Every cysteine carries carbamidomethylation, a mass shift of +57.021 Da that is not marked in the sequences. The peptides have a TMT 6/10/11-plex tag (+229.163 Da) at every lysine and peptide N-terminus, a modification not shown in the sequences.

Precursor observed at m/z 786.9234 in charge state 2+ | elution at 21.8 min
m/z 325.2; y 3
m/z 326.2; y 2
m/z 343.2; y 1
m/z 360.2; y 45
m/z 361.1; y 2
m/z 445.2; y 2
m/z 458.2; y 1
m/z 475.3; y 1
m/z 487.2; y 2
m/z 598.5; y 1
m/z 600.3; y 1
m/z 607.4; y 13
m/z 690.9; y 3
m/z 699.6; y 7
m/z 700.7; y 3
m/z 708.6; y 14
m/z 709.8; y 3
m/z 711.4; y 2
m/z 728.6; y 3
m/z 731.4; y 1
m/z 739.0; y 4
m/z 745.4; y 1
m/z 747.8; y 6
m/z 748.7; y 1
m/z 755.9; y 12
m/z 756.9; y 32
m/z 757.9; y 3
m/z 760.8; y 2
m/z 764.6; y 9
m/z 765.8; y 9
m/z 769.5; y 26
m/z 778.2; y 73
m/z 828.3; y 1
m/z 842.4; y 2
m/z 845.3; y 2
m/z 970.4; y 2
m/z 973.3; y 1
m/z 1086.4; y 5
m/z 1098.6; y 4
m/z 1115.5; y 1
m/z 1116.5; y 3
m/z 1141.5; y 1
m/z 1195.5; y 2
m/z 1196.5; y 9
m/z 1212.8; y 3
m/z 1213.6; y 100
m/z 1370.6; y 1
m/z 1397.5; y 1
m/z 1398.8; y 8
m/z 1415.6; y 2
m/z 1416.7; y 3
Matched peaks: 360.2 [y3] | 361.1 [y3 M+1] | 607.4 [b8^2+] | 728.6 [b4] | 778.2 [p-H2O^2+] | 842.4 [b5] | 1086.4 [y9] | 1098.6 [b7] | 1196.5 [b8-NH3] | 1213.6 [b8] | 1398.8 [b10]
Peptide matches:
  TRLQNQQN[Deamidated]GQR [99%]
Modifications: deamidation on N8 | Elemental formula: C60[13C]4H110N23[15N]O22 | Precursor error: -0.5 ppm | Explained intensity: 60% | Bonds covered: 6 of 10 | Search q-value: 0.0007 | From protein: Mitochondrial glutamate carrier 1 (Slc25a22, Q9D6M3) | Residues: 34-44 | Taxon: Mus musculus | Measured neutral mass: 1571.832 Da | Residues whose order the peaks leave open: T1-R2, L3-Q4, G9-Q10

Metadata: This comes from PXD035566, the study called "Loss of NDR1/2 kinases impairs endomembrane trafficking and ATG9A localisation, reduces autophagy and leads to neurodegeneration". Sample species: Mus musculus. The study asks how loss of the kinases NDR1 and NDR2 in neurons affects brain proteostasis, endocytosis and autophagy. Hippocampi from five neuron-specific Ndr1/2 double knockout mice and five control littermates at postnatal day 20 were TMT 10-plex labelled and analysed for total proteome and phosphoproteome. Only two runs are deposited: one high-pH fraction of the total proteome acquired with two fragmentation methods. Hippocampus lysis, trypsin digestion, TMT 10-plex labelling, pooling, C18 cleanup, sequential TiO2/Fe-NTA phosphoenrichment (flow-through for total proteome), high-pH reversed-phase fractionation; DDA on Orbitrap Eclipse with HCD MS2 or SPS MS3. Digestion protease: trypsin. The measurements used Orbitrap Eclipse as the mass spectrometer and CID for fragmentation. Low-resolution MS/MS; allow 0.5 m/z on fragment masses.